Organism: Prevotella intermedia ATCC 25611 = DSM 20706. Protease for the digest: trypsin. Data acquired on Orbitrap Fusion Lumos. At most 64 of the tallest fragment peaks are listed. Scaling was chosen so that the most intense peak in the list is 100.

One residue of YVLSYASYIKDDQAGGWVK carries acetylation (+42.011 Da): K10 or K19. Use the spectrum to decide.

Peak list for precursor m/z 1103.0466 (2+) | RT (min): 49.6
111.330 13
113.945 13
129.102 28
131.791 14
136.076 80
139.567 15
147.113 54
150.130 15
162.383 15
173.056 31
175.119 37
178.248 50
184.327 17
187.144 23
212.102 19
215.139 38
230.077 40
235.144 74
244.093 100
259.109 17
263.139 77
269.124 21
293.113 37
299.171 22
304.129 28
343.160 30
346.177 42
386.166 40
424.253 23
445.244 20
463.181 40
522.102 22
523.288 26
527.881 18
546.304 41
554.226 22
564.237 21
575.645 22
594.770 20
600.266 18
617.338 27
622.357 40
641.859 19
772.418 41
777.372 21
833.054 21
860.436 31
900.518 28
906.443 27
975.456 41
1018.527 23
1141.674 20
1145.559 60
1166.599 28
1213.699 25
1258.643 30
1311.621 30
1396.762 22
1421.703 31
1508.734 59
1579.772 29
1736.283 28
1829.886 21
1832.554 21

The location is K10: YVLSYASYIK(ac)DDQAGGWVK. What is seen for y1 at 147.113, y5 at 546.304 and y9 at 975.456 fits K10 and does not fit K19.

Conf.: 0.90
Ions assigned: immonium Y = 136.076, b2 = 263.139, a2 = 235.144, y10 = 1145.559, y13 = 1508.734, y1 = 147.113, y5 = 546.304, y9 = 975.456, y12 = 1421.703, y8 = 860.436, y11 = 1258.643, y14 = 1579.772, y1-H2O = 129.102, y6 = 617.338, y16-H2O 2+ = 906.443, y16 = 1829.886, b4-H2O = 445.244